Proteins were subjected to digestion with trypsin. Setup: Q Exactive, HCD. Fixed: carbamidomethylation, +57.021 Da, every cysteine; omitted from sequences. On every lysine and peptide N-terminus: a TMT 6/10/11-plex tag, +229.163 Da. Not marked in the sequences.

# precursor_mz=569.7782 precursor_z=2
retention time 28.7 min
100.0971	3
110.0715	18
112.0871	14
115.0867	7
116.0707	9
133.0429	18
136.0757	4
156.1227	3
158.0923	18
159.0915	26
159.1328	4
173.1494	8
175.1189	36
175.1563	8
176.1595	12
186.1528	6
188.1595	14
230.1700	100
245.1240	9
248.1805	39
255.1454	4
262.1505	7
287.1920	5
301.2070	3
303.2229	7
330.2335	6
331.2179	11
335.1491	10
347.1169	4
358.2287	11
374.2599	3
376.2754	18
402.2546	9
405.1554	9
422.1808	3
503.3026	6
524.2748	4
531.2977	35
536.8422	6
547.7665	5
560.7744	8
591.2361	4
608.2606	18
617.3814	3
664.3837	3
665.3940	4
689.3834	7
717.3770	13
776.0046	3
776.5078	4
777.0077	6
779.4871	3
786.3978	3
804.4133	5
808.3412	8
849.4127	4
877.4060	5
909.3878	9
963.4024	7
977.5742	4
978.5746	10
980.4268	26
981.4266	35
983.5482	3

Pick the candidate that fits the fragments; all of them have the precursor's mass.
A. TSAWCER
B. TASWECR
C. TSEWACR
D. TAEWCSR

Option D. Matched b and y ions per candidate: 3 for A, 6 for B, 5 for C and 10 for D.

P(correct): 99%
Annotation: intact tag at 230.1700, y1 at 175.1189, b3 at 531.2977, immonium W at 159.0915, y1-17 at 158.0923, immonium C(cam) at 133.0429, y4 at 608.2606, immonium R-17 at 112.0871, b4 at 717.3770, b1 at 331.2179, b2 at 402.2546, y3-17 at 405.1554, y2-17 at 245.1240, precursor-18^2 at 560.7744, y6 at 808.3412, a4 at 689.3834, a1 at 303.2229, y2 at 262.1505, a3 at 503.3026, b5 at 877.4060, a5 at 849.4127, y4-17 at 591.2361, y3 at 422.1808, a2 at 374.2599